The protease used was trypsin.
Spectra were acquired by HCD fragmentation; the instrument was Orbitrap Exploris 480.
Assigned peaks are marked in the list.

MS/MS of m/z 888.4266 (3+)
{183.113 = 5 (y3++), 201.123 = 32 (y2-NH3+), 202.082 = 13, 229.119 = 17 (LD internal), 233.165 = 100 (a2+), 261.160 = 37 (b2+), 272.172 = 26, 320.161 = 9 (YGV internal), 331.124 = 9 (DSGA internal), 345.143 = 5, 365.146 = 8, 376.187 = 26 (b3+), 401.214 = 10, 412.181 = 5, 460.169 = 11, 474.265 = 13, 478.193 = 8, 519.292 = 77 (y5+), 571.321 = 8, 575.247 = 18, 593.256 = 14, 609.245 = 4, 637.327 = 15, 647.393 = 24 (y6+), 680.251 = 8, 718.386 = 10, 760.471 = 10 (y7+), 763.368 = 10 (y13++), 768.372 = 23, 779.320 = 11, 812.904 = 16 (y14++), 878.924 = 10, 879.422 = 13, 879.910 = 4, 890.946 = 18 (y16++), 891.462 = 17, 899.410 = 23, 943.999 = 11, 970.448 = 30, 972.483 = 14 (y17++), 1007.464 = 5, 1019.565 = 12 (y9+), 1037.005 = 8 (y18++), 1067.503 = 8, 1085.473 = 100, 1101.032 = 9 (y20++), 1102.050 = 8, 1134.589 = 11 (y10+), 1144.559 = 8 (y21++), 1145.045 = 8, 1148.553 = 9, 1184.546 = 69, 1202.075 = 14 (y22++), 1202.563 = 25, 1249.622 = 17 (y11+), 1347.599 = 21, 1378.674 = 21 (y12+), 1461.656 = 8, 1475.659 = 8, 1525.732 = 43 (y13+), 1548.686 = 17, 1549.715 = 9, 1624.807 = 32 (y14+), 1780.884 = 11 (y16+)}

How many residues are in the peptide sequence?
Its length is 24 residues.

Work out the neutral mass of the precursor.
The neutral mass is 2662.258 Da, from (m/z − 1.00728) × 3.

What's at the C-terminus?
Lysine, i.e. K.

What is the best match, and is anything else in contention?
1) FLDSGAEYGVVFEDDMQLKPGFAK, very strong